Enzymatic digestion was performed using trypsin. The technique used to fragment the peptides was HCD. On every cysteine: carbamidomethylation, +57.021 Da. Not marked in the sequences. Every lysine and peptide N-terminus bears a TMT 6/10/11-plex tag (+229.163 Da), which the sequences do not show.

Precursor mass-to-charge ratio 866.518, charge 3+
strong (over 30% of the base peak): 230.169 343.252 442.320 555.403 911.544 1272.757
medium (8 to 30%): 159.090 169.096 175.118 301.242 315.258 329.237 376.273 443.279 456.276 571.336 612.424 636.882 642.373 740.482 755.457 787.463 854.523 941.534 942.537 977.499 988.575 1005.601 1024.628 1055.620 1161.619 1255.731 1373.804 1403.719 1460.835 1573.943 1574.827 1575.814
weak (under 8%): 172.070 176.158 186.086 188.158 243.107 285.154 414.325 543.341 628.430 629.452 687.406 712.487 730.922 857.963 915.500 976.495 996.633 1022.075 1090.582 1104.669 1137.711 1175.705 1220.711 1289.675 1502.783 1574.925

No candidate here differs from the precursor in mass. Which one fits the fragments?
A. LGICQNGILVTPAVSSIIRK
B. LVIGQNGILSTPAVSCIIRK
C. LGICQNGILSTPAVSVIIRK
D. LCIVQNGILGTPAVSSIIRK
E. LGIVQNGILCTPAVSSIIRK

B
Matched ions (b and y): 3 for A, 21 for B, 3 for C, 2 for D and 12 for E.

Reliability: 99%
Marked peaks:
169.096: int PA
172.070: int NG
186.086: int GQ
230.169: whole tag
243.107: int QN
285.154: int NGI
315.258: a1
343.252: b1
376.273: y1
414.325: a2
442.320: b2
555.403: b3
612.424: b4
628.430: y3-17
636.882: y9^2+
687.406: y10^2+
712.487: a5
730.922: y11^2+
740.482: b5
787.463: y12^2+
854.523: b6
911.544: b7
988.575: y6-17
996.633: a8
1005.601: y6
1022.075: y17^2+
1024.628: b8
1104.669: y7
1137.711: b9
1175.705: y8
1255.731: y9-17
1272.757: y9
1373.804: y10
1460.835: y11
1574.925: b14-18
Looks chimeric with: VNQAIWLLCTGAR/2 at m/z 865.98, with y1 175.118, b2 443.279, b3 571.336, b4 642.373, b5 755.457, b6 941.534, y8 976.495